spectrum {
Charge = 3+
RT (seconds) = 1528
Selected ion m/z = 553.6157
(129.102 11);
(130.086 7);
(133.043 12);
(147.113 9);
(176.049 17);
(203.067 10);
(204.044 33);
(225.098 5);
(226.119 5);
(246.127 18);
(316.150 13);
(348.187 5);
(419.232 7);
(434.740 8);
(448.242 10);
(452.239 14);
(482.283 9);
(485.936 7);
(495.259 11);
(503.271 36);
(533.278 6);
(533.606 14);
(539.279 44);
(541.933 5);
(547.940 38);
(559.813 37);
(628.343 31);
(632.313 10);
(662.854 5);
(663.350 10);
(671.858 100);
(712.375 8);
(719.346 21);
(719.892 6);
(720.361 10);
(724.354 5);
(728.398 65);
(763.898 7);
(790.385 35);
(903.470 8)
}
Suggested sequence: (carb)-C(cam)ISHLHRTELHGR (confidence 99%)
Calculated monoisotopic mass: 1657.8219 Da | Error: +2.0 ppm | Share of listed intensity explained: 62% | Protein match: Scaffold attachment factor B2 (SAFB2, Q14151) | Position in protein: 464-476 | Species: Homo sapiens | Precursor neutral mass: 1657.825 Da | Residues the ladder does not order: T8-E9, L10-R13
Explained peaks:
m/z 133.04: imm C(cam)
m/z 176.05: a1
m/z 204.04: b1
m/z 225.10: internal SH
m/z 419.23: y10(3+)
m/z 434.74: y7(2+)
m/z 448.24: y11(3+)
m/z 482.28: y4
m/z 485.94: y12(3+)
m/z 503.27: y8(2+)
m/z 547.94: parent-17(3+)
m/z 559.81: y9(2+)
m/z 628.34: y10(2+)
m/z 662.85: y11-18(2+)
m/z 663.35: y11-17(2+)
m/z 671.86: y11(2+)
m/z 712.38: y6
m/z 719.89: y12-17(2+)
m/z 728.40: y12(2+)

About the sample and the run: organism=Homo sapiens. The study identifies SUMO-2 target proteins whose SUMOylation changes under replication stress in human cells. U2OS cells expressing His10-SUMO-2 were treated with hydroxyurea for 0, 2 or 24 hours, with parental U2OS cells as purification control, in five biological replicates; a site-specific approach mapped SUMO-2 acceptor lysines. Conditions of this sample: strain: U2OS; treatment: untreated; time: 0 h; extract: His10-SUMO-2 conjugate purification (denaturing). The enzyme used for digestion was trypsin. The spectra were recorded with HCD fragmentation.